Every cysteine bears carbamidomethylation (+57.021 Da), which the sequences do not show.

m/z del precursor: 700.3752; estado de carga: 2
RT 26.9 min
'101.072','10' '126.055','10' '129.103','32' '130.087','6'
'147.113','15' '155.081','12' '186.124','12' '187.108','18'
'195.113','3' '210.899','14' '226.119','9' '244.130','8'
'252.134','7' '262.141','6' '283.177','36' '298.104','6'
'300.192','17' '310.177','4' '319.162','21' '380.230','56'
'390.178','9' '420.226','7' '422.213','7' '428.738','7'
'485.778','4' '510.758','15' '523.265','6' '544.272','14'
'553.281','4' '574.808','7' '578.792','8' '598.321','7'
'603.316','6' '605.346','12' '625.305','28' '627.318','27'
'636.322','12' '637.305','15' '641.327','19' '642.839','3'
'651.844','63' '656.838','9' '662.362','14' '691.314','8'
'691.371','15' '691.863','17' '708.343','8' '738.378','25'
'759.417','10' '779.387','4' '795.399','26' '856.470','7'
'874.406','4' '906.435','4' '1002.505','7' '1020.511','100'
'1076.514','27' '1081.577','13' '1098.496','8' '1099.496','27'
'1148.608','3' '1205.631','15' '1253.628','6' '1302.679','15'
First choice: PPGKPQGPPPQGDK [0.99]
PTMs: none
Formula: C62H98N18O19
Theoretical neutral mass: 1398.7256 Da
Precursor mass error: +7.3 ppm
Residues the ladder does not order: P5-Q6, P10-Q11
Assignments:
- immonium Q, 101.072
- y1-H2O, 129.103
- y1-NH3, 130.087
- y1, 147.113
- int. PG, 155.081
- int. GK, 186.124
- b2, 195.113
- int. PQ, 226.119
- y2-H2O, 244.130
- b3, 252.134
- y2, 262.141
- int. PGK, 283.177
- y3, 319.162
- b4, 380.230
- b9-NH3++, 420.226
- b9++, 428.738
- y10++, 510.758
- y5, 544.272
- y11++, 574.808
- y12++, 603.316
- b6, 605.346
- b13++, 627.318
- y6, 641.327
- y13-H2O++, 642.839
- y13++, 651.844
- b7, 662.362
- p-H2O++, 691.371
- p-NH3++, 691.863
- y7, 738.378
- b8, 759.417
- y8, 795.399
- b9, 856.470
- y9-NH3, 906.435
- y10-H2O, 1002.505
- y10, 1020.511
- b11, 1081.577
- y11, 1148.608
- y12, 1205.631
- b13, 1253.628
- y13, 1302.679

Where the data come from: The sample analysed here came from Homo sapiens. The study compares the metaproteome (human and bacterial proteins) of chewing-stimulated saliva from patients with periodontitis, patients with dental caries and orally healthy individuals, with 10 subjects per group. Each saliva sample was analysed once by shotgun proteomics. The sample: material: stimulated saliva; extract: LysC and trypsin digest; method: nano-LC C18 reversed phase, Q Exactive HF, top12 DDA HCD. The spectra were recorded with HCD fragmentation.